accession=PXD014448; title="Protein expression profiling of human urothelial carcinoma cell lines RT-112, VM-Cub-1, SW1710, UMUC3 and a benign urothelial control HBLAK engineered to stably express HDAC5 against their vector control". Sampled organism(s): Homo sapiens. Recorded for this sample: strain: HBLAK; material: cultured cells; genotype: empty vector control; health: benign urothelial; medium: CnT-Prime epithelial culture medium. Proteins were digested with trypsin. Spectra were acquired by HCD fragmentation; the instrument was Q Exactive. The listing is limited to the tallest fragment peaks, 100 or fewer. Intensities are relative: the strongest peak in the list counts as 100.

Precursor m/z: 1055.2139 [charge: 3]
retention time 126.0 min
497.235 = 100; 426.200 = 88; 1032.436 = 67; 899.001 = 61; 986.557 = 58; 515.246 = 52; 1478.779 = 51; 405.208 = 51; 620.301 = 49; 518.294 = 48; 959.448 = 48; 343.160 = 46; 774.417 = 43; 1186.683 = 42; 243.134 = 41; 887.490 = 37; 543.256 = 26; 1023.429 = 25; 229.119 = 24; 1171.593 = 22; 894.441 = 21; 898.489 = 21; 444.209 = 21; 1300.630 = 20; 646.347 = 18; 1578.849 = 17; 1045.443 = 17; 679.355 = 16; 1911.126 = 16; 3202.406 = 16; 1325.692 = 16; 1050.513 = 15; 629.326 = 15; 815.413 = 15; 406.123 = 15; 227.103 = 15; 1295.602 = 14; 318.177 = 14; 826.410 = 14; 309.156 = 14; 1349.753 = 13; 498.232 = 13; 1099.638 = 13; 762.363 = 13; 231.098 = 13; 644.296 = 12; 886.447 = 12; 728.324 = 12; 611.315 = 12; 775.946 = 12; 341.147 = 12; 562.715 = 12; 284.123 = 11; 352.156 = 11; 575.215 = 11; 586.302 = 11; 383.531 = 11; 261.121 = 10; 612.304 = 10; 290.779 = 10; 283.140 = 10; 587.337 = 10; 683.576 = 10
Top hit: [Carbamidomethyl]-VGETAPPNAYTVTDLVEYSIVIQQLSNGK (more likely than not)
Measured neutral mass: 3162.620 Da
Ion assignments:
m/z 229.119: DL internal
m/z 231.098: ET internal
m/z 283.140: PNA internal
m/z 309.156: PPN internal
m/z 318.177: y3
m/z 343.160: b3
m/z 405.208: y4
m/z 426.200: b4-H2O
m/z 444.209: b4
m/z 497.235: b5-H2O
m/z 515.246: b5
m/z 518.294: y5
m/z 543.256: PPNAY internal
m/z 612.304: b6
m/z 629.326: y6-NH3
m/z 646.347: y6
m/z 774.417: y7
m/z 887.490: y8
m/z 894.441: b9
m/z 986.557: y9
m/z 1099.638: y10
m/z 1186.683: y11
m/z 1349.753: y12
m/z 1478.779: y13